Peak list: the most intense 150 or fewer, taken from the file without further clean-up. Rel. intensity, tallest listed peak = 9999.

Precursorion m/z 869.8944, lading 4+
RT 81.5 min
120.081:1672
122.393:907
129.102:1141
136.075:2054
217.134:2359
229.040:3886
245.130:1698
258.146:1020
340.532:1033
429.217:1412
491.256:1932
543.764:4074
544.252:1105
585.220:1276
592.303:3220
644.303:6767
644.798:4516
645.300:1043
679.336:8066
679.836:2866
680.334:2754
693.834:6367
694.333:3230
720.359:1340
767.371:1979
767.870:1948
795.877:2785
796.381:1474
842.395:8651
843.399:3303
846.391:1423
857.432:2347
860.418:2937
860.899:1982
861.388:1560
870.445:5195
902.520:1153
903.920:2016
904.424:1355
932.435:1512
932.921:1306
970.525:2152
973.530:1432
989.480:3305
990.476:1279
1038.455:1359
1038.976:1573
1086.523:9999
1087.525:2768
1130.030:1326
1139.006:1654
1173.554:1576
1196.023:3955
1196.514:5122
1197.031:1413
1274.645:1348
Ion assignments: y10 (1086.523); y8 (842.395); y7 (679.336); b11²⁺ (644.303); b12²⁺ (693.834); y10²⁺ (543.764); b23²⁺ (1196.023); y9 (989.480); y8+i (843.399); b12²⁺+i (694.333); y6 (592.303); b15²⁺ (860.418); b14²⁺ (795.877); y10+i (1087.525); y7+i (680.334); internal PF-CO (217.134); b7 (857.432); b8 (970.525); Y immonium (136.075); b16²⁺ (903.920); b13²⁺ (767.371); b13²⁺+i (767.870); y5 (491.256); internal PF (245.130); F immonium (120.081); b22²⁺ (1139.006); b17²⁺ (932.435); b14²⁺+i (796.381); b7²⁺ (429.217); b19²⁺ (1038.455); b16²⁺+i (904.424); b6 (720.359); y9+i (990.476)
Potential peptides:
1) ARYESLHISDDVFGESGPDSGGNPFYSTSAASR (99%)
Modified residues: none | Elemental formula: C149H218N42O55 | Calculated monoisotopic mass: 3475.5553 Da | Bond coverage: 18 of 32 | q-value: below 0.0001 | Neutral mass: 3475.548 Da

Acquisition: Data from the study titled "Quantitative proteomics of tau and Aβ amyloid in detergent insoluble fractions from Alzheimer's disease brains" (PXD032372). The sample was obtained from Homo sapiens. The sample: material: frontal cortex; clinical group: Alzheimer's disease. Digestion of the proteins employed trypsin. Instrument: Orbitrap Eclipse; fragmentation: HCD.